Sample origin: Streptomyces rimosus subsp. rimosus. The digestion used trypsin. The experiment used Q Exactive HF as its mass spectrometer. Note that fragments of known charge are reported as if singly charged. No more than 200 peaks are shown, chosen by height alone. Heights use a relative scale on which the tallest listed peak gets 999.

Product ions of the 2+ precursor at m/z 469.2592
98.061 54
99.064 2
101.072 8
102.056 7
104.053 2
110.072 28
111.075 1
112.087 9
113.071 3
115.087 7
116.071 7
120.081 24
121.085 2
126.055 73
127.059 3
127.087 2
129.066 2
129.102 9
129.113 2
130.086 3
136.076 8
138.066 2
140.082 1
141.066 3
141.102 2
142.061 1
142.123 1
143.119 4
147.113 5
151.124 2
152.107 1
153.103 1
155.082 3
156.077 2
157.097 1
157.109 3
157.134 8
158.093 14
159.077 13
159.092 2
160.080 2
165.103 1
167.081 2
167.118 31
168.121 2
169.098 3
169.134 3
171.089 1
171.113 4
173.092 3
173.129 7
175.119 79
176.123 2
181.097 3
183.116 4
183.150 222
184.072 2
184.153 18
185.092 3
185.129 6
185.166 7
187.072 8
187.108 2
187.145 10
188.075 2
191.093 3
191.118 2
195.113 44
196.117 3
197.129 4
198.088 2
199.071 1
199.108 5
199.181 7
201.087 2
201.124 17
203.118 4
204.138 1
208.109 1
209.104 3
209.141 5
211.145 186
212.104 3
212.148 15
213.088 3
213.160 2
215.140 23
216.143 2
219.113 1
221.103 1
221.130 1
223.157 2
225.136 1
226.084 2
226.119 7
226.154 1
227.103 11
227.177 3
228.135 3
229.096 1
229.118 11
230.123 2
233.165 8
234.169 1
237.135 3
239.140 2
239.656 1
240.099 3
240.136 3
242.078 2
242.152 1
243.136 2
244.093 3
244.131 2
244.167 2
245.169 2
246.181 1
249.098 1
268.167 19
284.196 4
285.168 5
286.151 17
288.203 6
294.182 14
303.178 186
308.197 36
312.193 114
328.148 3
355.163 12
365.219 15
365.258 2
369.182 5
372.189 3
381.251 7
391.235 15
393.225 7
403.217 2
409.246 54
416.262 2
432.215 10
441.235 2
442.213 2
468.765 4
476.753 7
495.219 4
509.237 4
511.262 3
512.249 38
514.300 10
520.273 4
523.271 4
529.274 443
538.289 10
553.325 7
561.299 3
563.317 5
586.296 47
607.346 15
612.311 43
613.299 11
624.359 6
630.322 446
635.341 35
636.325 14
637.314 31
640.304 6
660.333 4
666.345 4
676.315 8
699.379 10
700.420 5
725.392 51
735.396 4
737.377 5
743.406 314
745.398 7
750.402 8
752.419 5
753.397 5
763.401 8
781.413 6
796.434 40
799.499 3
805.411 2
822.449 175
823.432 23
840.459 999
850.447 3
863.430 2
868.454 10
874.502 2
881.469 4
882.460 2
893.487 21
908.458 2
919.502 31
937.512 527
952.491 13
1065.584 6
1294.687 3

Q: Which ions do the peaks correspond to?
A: 101.072 imm Q; 102.056 imm E; 112.087 imm R-NH3; 129.113 imm R; 157.109 y1-H2O; 158.093 y1-NH3; 167.118 a2; 168.121 a2 isotope; 171.113 internal TP-CO; 175.119 y1; 176.123 y1 isotope; 181.097 internal TP-H2O; 183.150 internal PL-CO; 184.153 internal PL-CO isotope; 187.145 internal LT-CO; 195.113 b2; 196.117 b2 isotope; 197.129 internal LT-H2O; 199.108 internal TP; 211.145 internal PL; 212.148 internal PL isotope; 215.140 internal LT; 216.143 internal LT isotope; 227.103 internal PE; 285.168 y2-H2O; 286.151 y2-NH3; 294.182 internal PLT-H2O; 303.178 y2; 308.197 b3; 312.193 internal PLT; 355.163 internal PEQ; 381.251 a4; 391.235 b4-H2O; 409.246 b4; 441.235 internal LTPE; 511.262 y4-H2O; 512.249 y4-NH3; 529.274 y4; 538.289 internal PLTPE; 607.346 a6; 612.311 y5-H2O; 613.299 y5-NH3; 630.322 y5; 635.341 b6; 666.345 internal PLTPEQ; 725.392 y6-H2O; 743.406 y6; 763.401 b7; 822.449 y7-H2O; 823.432 y7-NH3; 840.459 y7; 937.512 p

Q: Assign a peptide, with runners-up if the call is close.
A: PPLTPEQR
Confidence: almost certain, 99%